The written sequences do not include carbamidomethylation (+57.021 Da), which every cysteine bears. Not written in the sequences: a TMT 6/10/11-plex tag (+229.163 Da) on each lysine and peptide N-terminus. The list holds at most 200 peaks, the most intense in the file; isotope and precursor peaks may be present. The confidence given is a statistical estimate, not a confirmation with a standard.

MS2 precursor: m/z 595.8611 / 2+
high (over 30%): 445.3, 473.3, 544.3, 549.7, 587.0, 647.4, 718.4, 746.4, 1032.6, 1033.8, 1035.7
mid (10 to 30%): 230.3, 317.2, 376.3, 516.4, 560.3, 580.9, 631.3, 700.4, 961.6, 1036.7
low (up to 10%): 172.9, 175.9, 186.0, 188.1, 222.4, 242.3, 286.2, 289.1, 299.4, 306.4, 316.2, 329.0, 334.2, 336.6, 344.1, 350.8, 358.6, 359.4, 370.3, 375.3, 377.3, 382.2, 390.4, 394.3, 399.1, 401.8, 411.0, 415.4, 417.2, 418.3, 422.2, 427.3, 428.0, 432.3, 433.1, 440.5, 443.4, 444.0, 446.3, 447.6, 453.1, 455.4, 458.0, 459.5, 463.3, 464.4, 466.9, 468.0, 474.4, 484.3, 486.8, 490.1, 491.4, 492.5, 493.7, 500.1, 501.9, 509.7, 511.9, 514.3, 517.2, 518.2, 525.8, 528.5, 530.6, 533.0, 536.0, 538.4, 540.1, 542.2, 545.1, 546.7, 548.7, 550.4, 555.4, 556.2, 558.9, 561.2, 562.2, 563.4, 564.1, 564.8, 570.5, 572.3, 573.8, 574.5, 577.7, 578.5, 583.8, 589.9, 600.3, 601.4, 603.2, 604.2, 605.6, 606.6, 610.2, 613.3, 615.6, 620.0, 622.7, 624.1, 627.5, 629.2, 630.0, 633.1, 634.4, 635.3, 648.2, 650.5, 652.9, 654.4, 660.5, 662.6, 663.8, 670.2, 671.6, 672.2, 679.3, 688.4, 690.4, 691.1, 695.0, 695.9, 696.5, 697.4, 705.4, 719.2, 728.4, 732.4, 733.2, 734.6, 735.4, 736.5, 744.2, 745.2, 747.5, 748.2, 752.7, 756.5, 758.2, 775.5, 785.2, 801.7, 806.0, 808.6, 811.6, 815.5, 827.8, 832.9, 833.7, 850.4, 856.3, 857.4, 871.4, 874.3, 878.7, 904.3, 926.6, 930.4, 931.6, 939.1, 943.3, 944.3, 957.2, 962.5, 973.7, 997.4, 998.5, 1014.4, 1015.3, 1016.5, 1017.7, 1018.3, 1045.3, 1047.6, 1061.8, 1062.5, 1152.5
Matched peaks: 289.1 (a1); 317.2 (b1); 376.3 (y1); 377.3 (y1 M+1); 417.2 (a2); 427.3 (b2-H2O); 445.3 (b2); 446.3 (b2 M+1); 473.3 (y2); 474.4 (y2 M+1); 516.4 (a3); 544.3 (b3); 560.3 (y3); 561.2 (y3 M+1); 587.0 (precursor-H2O++); 613.3 (b4-H2O); 631.3 (b4); 647.4 (y4); 648.2 (y4 M+1); 700.4 (b5-H2O); 718.4 (b5); 719.2 (b5 M+1); 746.4 (y5); 747.5 (y5 M+1); 815.5 (b6); 874.3 (y6)
Peptide candidates: {"SQVSSPK": 0.99}
Mods: only the fixed ones
Molecular formula: C46[13C]8H93N11[15N]2O16
Mass error: +0.3 ppm
Explained intensity: 51%
Backbone bonds with an ion: 6 of 6

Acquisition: Species in the dataset: Homo sapiens and Mus musculus. Protease: trypsin. Dissociation method: CID. Fragment tolerance: 0.5 m/z.